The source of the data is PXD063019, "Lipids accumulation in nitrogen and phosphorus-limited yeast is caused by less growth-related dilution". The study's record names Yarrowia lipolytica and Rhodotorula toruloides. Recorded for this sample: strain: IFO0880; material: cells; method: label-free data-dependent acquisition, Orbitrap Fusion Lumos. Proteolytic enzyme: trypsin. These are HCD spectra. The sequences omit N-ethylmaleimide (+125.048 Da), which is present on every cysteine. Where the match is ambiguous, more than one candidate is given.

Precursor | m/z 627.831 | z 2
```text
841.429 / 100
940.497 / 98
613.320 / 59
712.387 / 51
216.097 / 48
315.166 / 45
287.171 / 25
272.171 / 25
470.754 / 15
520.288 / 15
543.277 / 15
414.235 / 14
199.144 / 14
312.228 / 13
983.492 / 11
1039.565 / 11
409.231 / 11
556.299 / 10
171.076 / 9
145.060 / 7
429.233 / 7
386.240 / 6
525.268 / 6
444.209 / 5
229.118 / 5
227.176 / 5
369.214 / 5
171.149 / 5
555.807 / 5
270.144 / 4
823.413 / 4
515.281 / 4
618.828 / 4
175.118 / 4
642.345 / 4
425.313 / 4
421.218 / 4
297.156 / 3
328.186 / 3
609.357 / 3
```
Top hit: SGAVVEVGFHPR (prob. 99%)
Modified residues: none
Chemical formula: C56H87N17O16
Calculated mass: 1253.6517 Da
Share of listed intensity explained: 92%
Backbone bonds with an ion: 10 of 11
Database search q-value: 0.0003
Order taken from the database: S1-G2
Peak annotations:
* 145.060 = b2
* 171.149 = internal-VV-CO
* 175.118 = y1
* 199.144 = internal-VV
* 216.097 = b3
* 229.118 = internal-VE
* 272.171 = y2
* 287.171 = a4
* 297.156 = b4-H2O
* 315.166 = b4
* 328.186 = internal-VVE
* 386.240 = a5
* 409.231 = y3
* 414.235 = b5
* 421.218 = y7²⁺
* 470.754 = y8²⁺
* 515.281 = a6
* 520.288 = y9²⁺
* 525.268 = b6-H2O
* 543.277 = b6
* 555.807 = y10²⁺
* 556.299 = y4
* 613.320 = y5
* 618.828 = parent-H2O²⁺
* 642.345 = b7
* 712.387 = y6
* 823.413 = y7-H2O
* 841.429 = y7
* 940.497 = y8
* 983.492 = b10
* 1039.565 = y9